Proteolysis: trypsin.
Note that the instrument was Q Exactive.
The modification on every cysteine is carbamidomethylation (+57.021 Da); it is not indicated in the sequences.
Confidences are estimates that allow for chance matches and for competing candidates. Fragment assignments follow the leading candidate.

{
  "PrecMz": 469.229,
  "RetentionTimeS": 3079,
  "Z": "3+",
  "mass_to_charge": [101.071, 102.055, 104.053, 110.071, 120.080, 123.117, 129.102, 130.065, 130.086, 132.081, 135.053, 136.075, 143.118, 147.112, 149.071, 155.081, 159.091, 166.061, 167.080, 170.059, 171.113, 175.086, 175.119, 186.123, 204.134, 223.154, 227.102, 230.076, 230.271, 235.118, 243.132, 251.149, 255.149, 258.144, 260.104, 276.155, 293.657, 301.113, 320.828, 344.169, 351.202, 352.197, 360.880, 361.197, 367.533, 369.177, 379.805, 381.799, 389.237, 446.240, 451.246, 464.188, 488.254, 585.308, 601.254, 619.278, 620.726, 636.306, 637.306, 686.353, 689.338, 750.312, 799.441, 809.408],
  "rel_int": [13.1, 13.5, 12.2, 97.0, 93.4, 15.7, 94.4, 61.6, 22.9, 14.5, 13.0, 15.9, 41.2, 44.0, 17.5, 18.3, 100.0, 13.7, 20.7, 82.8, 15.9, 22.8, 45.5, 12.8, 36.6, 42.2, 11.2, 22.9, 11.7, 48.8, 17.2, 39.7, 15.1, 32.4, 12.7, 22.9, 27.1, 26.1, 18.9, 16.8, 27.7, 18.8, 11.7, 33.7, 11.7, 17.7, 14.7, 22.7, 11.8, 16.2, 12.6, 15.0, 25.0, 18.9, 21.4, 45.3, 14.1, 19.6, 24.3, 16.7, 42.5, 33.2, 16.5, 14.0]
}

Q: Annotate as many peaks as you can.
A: y1 147.112, y2 276.155, y3 389.237, y6 689.338, b2 260.104, b4 464.188, y1-H2O 129.102, y1-NH3 130.086, y2-H2O 258.144, y2-NH3²⁺ 130.065, b6-NH3 601.254, a1 101.071, Imm-E 102.055, Imm-M 104.053, Imm-F 120.080

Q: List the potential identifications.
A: QMFGPGVDNAIEK (confident)

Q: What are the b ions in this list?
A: b2 and b4.